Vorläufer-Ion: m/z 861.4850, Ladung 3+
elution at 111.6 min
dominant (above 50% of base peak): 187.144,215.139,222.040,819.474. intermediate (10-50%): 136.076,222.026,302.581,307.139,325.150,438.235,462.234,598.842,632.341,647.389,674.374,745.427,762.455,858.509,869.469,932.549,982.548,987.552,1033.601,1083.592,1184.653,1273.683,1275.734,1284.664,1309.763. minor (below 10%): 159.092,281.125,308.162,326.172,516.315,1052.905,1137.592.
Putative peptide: TLYLRPPQNILSQAELIGIWEK - 0.90
PTMs: none
Calculated monoisotopic mass: 2581.4268 Da
Precursor error: +2.5 ppm
Share of listed intensity explained: 47%
Bonds covered: 10 of 21
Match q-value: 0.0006
From protein: Isoflavone reductase isogeny (KK1_015768, A0A151SZU1)
Observed mass: 2581.433 Da
Residues whose order the peaks leave open: T1-L2, Y3-R5, P6-N9, S12-A14, G18-I19, W20-K22
Interpreted peaks: 462.234: y3, 632.341: y5, 745.427: y6, 858.509: y7, 987.552: y8, 1273.683: y11, 1184.653: y20^2, 215.139: b2, 647.389: b5, 1083.592: b9, 598.842: b10^2, 1309.763: b11, 308.162: y5-17^2, 187.144: a2, 136.076: immonium Y, 159.092: immonium W

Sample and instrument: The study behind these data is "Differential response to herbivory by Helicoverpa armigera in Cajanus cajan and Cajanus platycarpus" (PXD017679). Sampled organism(s): Cajanus cajan. Leaf protein extraction, FASP digestion with trypsin, C18 stage-tip cleanup, LC-MS/MS on Q Exactive HF. Sample details: material: leaf. Digestion of the proteins employed trypsin. Instrument used: Q Exactive HF.